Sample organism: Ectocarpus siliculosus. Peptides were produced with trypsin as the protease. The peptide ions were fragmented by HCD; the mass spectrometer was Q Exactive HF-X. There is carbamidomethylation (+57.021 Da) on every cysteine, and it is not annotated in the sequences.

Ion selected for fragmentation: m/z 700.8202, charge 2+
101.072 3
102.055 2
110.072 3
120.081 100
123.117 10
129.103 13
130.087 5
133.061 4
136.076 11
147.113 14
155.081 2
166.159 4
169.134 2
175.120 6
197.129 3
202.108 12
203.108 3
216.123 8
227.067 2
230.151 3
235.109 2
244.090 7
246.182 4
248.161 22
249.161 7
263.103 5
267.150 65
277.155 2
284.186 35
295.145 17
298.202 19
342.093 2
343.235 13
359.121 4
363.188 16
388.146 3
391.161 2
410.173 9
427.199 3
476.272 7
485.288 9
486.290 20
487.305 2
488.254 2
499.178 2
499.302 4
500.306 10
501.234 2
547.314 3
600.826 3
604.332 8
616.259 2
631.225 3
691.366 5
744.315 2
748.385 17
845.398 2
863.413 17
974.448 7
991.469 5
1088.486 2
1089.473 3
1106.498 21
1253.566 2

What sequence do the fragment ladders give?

In neutral form, the 2+ precursor at m/z 700.8202 has a mass of 1399.626 Da.

y ions: C-terminus first, starting mass water plus a proton (19.018):
y1 147.113: +128.095 = K
y2 248.161: +101.048 = T
y3 363.188: +115.027 = D
y4 476.272: +113.084 = L/I
y5 547.314: +71.042 = A
y6 604.332: +57.018 = G
y7 691.366: +87.034 = S
y8 748.385: +57.019 = G
y9 863.413: +115.028 = D
y10 991.469: +128.056 = Q
y11 1106.498: +115.029 = D
y12 1253.566: +147.068 = F
Whole peptide (MH+) minus the last y ion: 147.07 = F

Start at 1.007 (a proton) and follow the b series from the N-terminus:
b2 295.145: +294.138 = tentatively F + F
b3 410.173: +115.028 = D

The match is FFDQDGSGAIDTK (calculated mass 1399.626 Da). The masses do not tell L from I, so that choice is not read from the ladders.

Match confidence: 0.99
Peak annotations:
101.072 → immonium Q
120.081 → immonium F
129.103 → y1-H2O
130.087 → y1-NH3
147.113 → y1
230.151 → y2-H2O
235.109 → internal FD-CO
248.161 → y2
263.103 → internal FD
267.150 → a2
295.145 → b2
359.121 → internal DQD
363.188 → y3
388.146 → internal QDGS
391.161 → internal FDQ
410.173 → b3
476.272 → y4
547.314 → y5
604.332 → y6
691.366 → y7
748.385 → y8
845.398 → y9-H2O
863.413 → y9
974.448 → y10-NH3
991.469 → y10
1088.486 → y11-H2O
1089.473 → y11-NH3
1106.498 → y11
1253.566 → y12